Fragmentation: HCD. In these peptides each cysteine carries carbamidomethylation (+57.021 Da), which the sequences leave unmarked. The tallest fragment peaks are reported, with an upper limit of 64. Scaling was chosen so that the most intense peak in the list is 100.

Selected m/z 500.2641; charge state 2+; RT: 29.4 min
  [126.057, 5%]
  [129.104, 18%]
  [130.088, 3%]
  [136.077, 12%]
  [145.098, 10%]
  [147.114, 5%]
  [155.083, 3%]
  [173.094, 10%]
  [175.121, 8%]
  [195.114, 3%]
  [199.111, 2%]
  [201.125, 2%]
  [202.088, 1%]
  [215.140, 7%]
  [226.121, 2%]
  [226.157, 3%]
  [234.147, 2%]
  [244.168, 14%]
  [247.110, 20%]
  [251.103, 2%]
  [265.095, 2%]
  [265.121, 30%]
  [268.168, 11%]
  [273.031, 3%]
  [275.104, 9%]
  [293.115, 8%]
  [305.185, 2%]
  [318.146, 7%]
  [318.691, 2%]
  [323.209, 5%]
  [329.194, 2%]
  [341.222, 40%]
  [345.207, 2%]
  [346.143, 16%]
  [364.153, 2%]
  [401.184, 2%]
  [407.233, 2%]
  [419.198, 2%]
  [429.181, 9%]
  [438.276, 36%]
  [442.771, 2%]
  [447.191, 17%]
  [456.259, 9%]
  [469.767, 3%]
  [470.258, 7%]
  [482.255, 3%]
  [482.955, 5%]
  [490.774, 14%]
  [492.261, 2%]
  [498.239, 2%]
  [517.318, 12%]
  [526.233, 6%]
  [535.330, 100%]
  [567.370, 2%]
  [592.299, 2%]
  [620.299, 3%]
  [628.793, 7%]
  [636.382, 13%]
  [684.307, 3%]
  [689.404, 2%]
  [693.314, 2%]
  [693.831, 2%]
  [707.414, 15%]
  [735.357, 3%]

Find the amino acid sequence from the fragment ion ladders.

The neutral mass calculated from the precursor m/z 500.2641 and charge 2+ is 998.514 Da.

y series read C-terminus first; origin at water plus a proton (19.018):
y1 147.114: +128.096 = K
y2 244.168: +97.054 = P
y3 341.222: +97.054 = P
y4 438.276: +97.054 = P
y5 535.330: +97.054 = P
y6 636.382: +101.052 = T
y7 707.414: +71.032 = A
Whole peptide (MH+) minus the last y ion: 292.11 = a mass that would fit E + Y

b series, N-terminal end first, starting from the mass of a proton (1.007):
b2 293.115: +292.108 = a mass that would fit E + Y
b3 364.153: +71.038 = A

So far the sequence reads <gap 292.108>ATPPPPK, with masses in place of the unread parts.

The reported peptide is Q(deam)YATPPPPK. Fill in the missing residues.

The gap of 292.108 is Q(deam)Y, calculated 292.106.
Whole peptide: calculated 998.507 Da, measured 998.514.

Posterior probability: 99%
Explained peaks: 535.330 y5; 341.222 y3; 438.276 y4; 265.121 a2; 129.104 y1-H2O; 447.191 b4-H2O; 346.143 b3-H2O; 707.414 y7; 244.168 y2; 636.382 y6; 136.077 Y immonium; 268.168 y5 2+; 145.098 internal AT-CO; 173.094 internal AT; 275.104 b2-H2O; 293.115 b2; 147.114 y1; 323.209 y3-H2O; 226.157 y2-H2O; 155.083 internal AT-H2O; 195.114 internal PP; 130.088 y1-NH3; 345.207 y7-H2O 2+; 199.111 internal TP; 689.404 y7-H2O; 364.153 b3; 318.691 y6 2+